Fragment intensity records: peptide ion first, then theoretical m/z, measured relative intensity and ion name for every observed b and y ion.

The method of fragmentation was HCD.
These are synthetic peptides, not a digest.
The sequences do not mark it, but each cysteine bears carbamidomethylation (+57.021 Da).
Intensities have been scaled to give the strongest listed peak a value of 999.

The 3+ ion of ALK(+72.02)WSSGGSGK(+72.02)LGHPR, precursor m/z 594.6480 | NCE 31
175.119	999	y1
185.128	788	b2
272.172	750	y2
385.245	511	b3
409.231	125	y3
466.252	400	y4
490.767	42	y9^2
519.278	168	y10^2
562.794	341	y11^2
579.336	253	y5
606.310	434	y12^2
658.356	124	b5
687.357	255	b13^2
699.350	446	y13^2
745.388	42	b6
779.452	22	y6
799.408	238	y14^2
802.409	44	b7
836.474	164	y7
923.506	42	y8
980.527	15	y9
1003.484	77	b10
1037.549	20	y10
1211.613	23	y12
1397.692	19	y13

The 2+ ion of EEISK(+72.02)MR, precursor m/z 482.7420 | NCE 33
175.119	141	y1
259.092	127	b2
297.157	41	y4^2
306.159	205	y2
330.166	1	b5^2
353.699	18	y5^2
372.177	2	b3
418.221	2	y6^2
506.276	208	y3
593.308	999	y4
706.392	426	y5
835.434	31	y6

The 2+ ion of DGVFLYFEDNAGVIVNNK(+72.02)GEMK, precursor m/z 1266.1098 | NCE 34
147.113	98	y1
272.124	999	b3
278.153	168	y2
419.193	331	b4
464.217	367	y4
532.277	227	b5
664.333	323	y5
778.376	338	y6
892.419	578	y7
991.488	501	y8
1104.572	508	y9
1203.640	90	y10
1260.662	371	y11
1331.699	116	y12
1445.742	119	y13
1560.769	79	y14

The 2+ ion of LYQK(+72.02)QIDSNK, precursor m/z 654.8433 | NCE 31
147.113	250	y1
261.156	195	y2
277.155	477	b2
348.188	589	y3
405.213	248	b3
452.740	36	y7^2
463.215	654	y4
516.770	172	y8^2
576.299	507	y5
581.791	10	b9^2
598.301	181	y9^2
605.329	99	b4
704.357	622	y6
733.388	129	b5
846.472	24	b6
904.473	999	y7
961.499	8	b7
1032.532	699	y8
1162.574	5	b9
1195.595	159	y9

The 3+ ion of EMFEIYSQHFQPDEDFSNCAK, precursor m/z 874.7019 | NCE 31
147.113	488	y1
218.150	126	y2
261.090	813	b2
378.181	236	y3
408.159	460	b3
492.223	338	y4
537.201	180	b4
543.214	8	y9^2
579.255	216	y5
583.253	41	b9^2
591.740	188	y10^2
726.324	565	y6
769.343	12	b12^2
797.833	267	y13^2
841.351	143	y7
861.862	80	y14^2
891.377	11	b14^2
905.378	246	y15^2
970.393	118	y8
986.910	412	y16^2
1043.452	350	y17^2
1065.941	12	b17^2
1085.420	100	y9
1107.974	310	y18^2
1181.508	176	y19^2
1182.473	999	y10
1310.532	119	y11
1312.567	113	b10
1440.625	8	b11
1457.600	185	y12
1594.659	34	y13

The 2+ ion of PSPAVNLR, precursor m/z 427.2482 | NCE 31
175.119	686	y1
185.092	373	b2
282.145	57	b3
286.679	9	y5^2
288.203	97	y2
335.206	999	y6^2
378.722	43	y7^2
402.246	117	y3
501.314	214	y4
566.293	14	b6
572.352	269	y5
669.404	869	y6
756.436	329	y7

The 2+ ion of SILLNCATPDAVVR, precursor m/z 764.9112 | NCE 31
175.119	313	y1
201.123	906	b2
274.187	77	y2
314.207	900	b3
373.256	67	y3
379.214	3	y7^2
427.292	158	b4
444.293	284	y4
494.748	19	y9^2
541.334	45	b5
551.769	39	y10^2
559.320	28	y5
608.311	32	y11^2
656.373	893	y6
664.853	3	y12^2
701.365	36	b6
721.395	18	y13^2
757.420	457	y7
772.402	10	b7
828.457	529	y8
873.450	3	b8
988.488	615	y9
1102.531	999	y10
1156.567	2	b11
1215.615	262	y11
1255.635	9	b12
1328.699	63	y12

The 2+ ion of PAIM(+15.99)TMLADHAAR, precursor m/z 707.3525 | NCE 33
169.097	999	b2
175.119	415	y1
282.181	447	b3
317.193	133	y3
429.217	284	b4
454.252	880	y4
566.766	165	y10^2
569.279	243	y5
623.308	206	y11^2
640.316	500	y6
753.400	591	y7
884.441	435	y8
985.488	937	y9
1132.524	355	y10

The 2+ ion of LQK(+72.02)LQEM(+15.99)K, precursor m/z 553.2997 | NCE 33
147.113	219	y1
242.150	567	b2
294.148	368	y2
423.191	224	y3
432.728	73	y6^2
442.266	635	b3
496.758	97	y7^2
551.249	340	y4
555.350	47	b4
664.333	665	y5
683.409	13	b5
812.451	20	b6
864.450	999	y6
992.508	134	y7

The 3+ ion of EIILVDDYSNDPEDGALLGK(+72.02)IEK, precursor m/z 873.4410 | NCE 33
147.113	999	y1
243.134	851	b2
276.155	175	y2
356.218	541	b3
389.239	236	y3
469.302	275	b4
589.356	122	y4
646.377	873	y5
671.367	167	y12^2
759.461	527	y6
872.545	451	y7
1000.604	262	y9
1115.631	347	y10
1341.726	477	y12

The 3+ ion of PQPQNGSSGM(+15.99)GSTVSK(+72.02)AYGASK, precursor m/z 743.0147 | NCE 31
147.113	332	y1
226.119	999	b2
234.145	430	y2
305.182	50	y3
323.171	60	b3
362.203	84	y4
442.230	243	y8^2
491.764	24	y9^2
525.267	427	y5
596.304	425	y6
796.420	148	y7
883.452	841	y8
982.520	612	y9
1001.463	23	y20^2
1057.437	76	b11
1065.492	25	y21^2
1083.568	274	y10
1170.600	173	y11
1227.622	149	y12
1374.657	25	y13
1431.617	47	b15